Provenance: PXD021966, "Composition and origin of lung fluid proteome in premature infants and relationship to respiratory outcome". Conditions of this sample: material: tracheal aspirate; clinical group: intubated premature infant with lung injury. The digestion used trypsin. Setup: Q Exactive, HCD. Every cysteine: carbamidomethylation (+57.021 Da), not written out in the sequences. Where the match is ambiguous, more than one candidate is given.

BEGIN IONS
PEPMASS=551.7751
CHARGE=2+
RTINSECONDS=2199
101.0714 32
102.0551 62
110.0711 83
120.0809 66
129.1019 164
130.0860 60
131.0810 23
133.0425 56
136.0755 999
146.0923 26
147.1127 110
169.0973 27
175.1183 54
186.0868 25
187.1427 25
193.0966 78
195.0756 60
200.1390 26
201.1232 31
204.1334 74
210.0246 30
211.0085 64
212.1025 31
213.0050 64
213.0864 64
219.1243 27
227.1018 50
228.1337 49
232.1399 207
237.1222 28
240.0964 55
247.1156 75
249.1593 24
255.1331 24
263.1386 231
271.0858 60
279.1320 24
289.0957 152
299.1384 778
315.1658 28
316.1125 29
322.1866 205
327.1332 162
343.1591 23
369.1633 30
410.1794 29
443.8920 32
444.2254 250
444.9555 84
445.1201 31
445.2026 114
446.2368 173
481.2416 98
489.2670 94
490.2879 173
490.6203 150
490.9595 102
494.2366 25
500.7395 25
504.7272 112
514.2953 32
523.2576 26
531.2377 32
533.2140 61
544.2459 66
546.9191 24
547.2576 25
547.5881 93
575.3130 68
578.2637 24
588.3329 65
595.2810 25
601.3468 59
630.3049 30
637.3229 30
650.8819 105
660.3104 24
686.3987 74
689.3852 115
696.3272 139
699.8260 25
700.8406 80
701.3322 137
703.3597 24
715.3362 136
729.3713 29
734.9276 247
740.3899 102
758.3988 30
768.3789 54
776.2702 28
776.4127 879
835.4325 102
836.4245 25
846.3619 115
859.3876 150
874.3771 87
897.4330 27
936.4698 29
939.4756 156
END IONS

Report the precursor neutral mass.
Multiplying (m/z − 1.00728) by 2 gives a neutral mass of 1101.536 Da.

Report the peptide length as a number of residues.
9 residues long.

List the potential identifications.
YYSTVDQVK
Estimated confidence: secure, 99%
Runners-up: nothing close

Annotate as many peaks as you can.
101.07 imm(Q) | 129.10 y1-H2O | 130.09 y1-NH3 | 136.08 imm(Y) | 147.11 y1 | 299.14 a2 | 327.13 b2 | 343.16 int VDQ | 489.27 y4 | 588.33 y5 | 689.39 y6 | 758.40 y7-H2O | 776.41 y7 | 939.48 y8

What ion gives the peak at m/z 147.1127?
For m/z 147.1127, the assignment is y1: the last residue (K), charge 1+.

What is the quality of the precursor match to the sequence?
Calculation gives m/z 551.7744, hence an error of +1.3 ppm.